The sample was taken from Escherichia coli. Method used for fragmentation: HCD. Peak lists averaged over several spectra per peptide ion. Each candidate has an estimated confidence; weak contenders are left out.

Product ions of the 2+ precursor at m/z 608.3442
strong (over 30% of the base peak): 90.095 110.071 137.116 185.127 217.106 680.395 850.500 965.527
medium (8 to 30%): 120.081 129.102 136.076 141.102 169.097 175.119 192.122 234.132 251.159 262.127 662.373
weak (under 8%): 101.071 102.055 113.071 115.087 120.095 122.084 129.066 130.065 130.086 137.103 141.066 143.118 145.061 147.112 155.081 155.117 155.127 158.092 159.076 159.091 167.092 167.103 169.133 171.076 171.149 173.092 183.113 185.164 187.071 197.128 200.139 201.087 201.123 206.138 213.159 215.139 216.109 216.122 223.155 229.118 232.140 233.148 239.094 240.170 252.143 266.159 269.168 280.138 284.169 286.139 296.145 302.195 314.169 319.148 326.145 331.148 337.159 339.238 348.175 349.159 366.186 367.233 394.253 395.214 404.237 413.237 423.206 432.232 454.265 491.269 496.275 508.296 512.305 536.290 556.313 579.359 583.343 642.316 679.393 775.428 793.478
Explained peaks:
680.395,y6
850.500,y8
185.127,y1
965.527,y9
234.132,b2-NH3
251.159,b2
367.233,int(PAVV)
366.186,b3
102.055,imm(E)
508.296,a5
349.159,b3-NH3
395.214,a4
583.343,y5
793.478,y7
496.275,int(PAVVE)
348.175,b3-H2O
314.169,y2
413.237,y3
233.148,b2-H2O
423.206,b4
512.305,y4
286.139,int(DGI)
536.290,b5
Match: NK(+8.01)DGIPAVVER(+10.01) 99%
Chemical formula: C39[13C]12H88N10[15N]6O17
Calculated monoisotopic mass: 1214.6738 Da
Explained intensity: 37%
Protein: Large ribosomal subunit protein uL2 (rplB, P60422)
Position in protein: 70-80